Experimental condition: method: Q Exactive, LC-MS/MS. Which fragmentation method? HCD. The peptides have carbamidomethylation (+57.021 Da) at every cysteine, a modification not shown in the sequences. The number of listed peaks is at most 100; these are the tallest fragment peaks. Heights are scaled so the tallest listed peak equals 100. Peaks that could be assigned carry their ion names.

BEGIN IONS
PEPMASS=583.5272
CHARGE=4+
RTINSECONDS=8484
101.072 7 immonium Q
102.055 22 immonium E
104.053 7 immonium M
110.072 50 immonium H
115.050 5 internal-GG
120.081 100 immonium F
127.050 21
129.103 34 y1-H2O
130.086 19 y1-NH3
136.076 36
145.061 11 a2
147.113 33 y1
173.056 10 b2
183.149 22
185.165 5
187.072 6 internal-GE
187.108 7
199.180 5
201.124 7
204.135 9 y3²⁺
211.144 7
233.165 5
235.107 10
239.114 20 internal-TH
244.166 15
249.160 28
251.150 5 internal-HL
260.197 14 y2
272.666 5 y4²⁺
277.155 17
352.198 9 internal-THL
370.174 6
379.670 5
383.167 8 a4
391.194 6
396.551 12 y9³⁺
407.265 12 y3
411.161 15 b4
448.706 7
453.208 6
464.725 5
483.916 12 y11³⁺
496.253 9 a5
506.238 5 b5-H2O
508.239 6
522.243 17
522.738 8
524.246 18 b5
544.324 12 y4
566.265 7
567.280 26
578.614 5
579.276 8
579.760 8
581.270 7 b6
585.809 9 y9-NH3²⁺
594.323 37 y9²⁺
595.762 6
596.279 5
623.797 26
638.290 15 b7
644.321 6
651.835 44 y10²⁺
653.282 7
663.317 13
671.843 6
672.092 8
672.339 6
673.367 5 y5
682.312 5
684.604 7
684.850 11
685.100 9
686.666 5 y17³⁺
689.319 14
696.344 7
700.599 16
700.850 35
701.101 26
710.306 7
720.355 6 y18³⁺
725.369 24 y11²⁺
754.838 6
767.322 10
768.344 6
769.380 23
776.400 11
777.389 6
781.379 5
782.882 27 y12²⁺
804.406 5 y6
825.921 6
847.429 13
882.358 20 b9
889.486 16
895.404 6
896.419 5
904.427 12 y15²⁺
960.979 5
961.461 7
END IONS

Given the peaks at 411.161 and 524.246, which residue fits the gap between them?
The gap is 113.085, which matches leucine or isoleucine (L/I), residue mass 113.084.

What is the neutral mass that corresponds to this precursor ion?
2330.080 Da, calculated as (m/z − 1.00728) × 4.

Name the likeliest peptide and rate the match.
GDTHLGGEDFDQRVMEHFIK, probability 99%

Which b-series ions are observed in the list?
b2, b4, b5, b6, b7 and b9.